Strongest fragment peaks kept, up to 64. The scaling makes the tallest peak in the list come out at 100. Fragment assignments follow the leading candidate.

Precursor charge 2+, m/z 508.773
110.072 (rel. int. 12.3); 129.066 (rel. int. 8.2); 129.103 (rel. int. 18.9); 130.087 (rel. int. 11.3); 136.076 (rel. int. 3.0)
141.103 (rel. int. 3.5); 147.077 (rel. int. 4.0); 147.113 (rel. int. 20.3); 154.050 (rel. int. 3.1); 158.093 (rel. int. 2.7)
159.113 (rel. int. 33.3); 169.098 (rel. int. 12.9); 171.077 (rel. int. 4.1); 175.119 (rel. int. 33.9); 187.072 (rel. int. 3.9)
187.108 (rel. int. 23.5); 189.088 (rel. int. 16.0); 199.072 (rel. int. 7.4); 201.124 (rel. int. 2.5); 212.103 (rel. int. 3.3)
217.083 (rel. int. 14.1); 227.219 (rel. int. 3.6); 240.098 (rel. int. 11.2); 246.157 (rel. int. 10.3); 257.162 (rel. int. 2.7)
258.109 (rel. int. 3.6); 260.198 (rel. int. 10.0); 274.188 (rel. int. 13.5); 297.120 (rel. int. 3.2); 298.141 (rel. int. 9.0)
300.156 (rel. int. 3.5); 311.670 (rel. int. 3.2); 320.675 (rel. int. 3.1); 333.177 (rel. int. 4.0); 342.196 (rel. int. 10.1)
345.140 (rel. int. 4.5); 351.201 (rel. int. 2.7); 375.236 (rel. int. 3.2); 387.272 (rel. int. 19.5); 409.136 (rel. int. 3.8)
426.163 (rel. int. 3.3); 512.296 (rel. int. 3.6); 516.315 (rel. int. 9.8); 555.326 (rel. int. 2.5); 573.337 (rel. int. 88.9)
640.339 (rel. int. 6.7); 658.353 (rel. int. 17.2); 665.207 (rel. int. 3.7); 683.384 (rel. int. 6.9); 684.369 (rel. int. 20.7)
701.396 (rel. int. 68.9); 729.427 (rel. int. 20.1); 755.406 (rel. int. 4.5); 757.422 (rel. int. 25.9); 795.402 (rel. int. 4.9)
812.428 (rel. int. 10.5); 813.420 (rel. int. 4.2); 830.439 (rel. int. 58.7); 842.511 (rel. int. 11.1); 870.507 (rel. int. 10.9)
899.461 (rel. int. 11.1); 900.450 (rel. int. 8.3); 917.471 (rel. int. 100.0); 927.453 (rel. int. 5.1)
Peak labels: [(175.12, "y1"), (274.19, "y2"), (387.27, "y3"), (516.32, "y4"), (573.34, "y5"), (701.40, "y6"), (351.20, "y6++"), (830.44, "y7"), (917.47, "y8"), (187.11, "b2"), (158.09, "y1-NH3"), (257.16, "y2-NH3"), (555.33, "y5-H2O"), (683.38, "y6-H2O"), (684.37, "y6-NH3"), (342.20, "y6-H2O++"), (812.43, "y7-H2O"), (813.42, "y7-NH3"), (899.46, "y8-H2O"), (900.45, "y8-NH3"), (169.10, "b2-H2O"), (298.14, "b3-H2O"), (159.11, "a2"), (187.07, "internal-GE"), (189.09, "internal-SE-CO"), (199.07, "internal-SE-H2O"), (217.08, "internal-SE"), (240.10, "internal-EQ-H2O"), (258.11, "internal-EQ"), (300.16, "internal-GEL"), (345.14, "internal-SEQ")]
Top hit: VSEQGELVR
Estimated confidence: 0.99
Modified residues: none
Molecular formula: C42H73N13O16
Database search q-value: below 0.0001
Observed mass: 1015.531 Da
Stretches of unproven order: none

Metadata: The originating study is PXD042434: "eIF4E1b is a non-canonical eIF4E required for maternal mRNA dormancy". Sample: Danio rerio. Proteins were cut into peptides with trypsin. Fragment ions were generated by HCD.